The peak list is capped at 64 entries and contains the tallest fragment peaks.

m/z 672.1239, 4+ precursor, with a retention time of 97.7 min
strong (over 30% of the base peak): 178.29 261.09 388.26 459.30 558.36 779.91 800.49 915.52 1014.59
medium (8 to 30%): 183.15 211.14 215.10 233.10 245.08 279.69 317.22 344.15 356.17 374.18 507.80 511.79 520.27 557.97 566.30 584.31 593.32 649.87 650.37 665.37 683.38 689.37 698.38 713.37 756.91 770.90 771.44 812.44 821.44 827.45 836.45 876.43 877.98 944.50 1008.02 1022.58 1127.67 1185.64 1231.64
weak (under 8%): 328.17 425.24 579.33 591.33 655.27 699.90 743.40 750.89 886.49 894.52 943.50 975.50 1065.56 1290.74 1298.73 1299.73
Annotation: y_3 (317.22), y_4 (388.26), y_5 (459.30), y_6 (558.36), y_6++ (279.69), y_8 (800.49), y_9 (915.52), y_10 (1014.59), y_10++ (507.80), y_11 (1127.67), y_12 (1290.74), y_21+++ (771.44), b_2 (261.09), b_3 (374.18), b_5 (584.31), b_6 (683.38), b_12++ (698.38), b_13++ (779.91), b_14++ (836.45), b_16++ (943.50), b_17++ (1008.02), b_3-H2O (356.17), b_5-H2O (566.30), b_6-H2O (665.37), b_12-H2O++ (689.37), b_13-H2O++ (770.90), b_14-H2O++ (827.45), a_2 (233.10), int LP-CO (183.15), int LP (211.14), int VD (215.10), int DE (245.08), int VDE (344.15), int PIVD (425.24)
Peptide call: EMLPIVDKPMIQYIVDEIVAAGIK, 99%
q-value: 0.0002
From protein: UTP--glucose-1-phosphate uridylyltransferase (galF, P0AAB7)
Taxon: Escherichia coli
Residues the ladder does not order: E1-M2, P4-I5, D7-Q12, G22-K24

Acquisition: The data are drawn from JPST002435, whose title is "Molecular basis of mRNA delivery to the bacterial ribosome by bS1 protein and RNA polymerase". This sample is of Escherichia coli origin. Experimental condition: fraction: peptide SEC fraction 6. Cleaved with trypsin. Fragmentation was carried out by HCD, with Orbitrap Fusion Lumos as the instrument.